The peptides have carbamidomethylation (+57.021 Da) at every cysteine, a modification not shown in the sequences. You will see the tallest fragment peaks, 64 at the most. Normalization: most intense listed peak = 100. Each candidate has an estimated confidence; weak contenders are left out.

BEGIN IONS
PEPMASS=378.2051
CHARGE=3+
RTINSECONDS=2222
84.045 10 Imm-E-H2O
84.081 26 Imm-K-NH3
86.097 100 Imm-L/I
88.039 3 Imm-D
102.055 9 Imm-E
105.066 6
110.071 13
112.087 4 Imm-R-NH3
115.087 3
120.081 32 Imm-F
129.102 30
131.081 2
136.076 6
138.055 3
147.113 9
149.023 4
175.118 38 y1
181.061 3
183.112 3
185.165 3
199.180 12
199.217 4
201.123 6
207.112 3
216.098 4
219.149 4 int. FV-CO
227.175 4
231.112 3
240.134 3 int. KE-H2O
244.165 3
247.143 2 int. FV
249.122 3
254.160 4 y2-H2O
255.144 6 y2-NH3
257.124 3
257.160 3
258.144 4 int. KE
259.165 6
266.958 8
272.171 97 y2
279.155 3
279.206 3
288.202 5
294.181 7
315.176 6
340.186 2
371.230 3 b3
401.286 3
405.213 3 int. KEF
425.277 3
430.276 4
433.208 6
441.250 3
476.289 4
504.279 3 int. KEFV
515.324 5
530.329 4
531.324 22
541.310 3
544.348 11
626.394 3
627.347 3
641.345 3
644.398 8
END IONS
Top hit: IKEFVEDPR
Conf.: more likely than not, 65%

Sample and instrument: In terms of species, the sample is from Schistosoma mansoni. Sample conditions: material: male head; time: adult, 45 days after mouse infection; sex: male. Proteolytic enzyme: trypsin.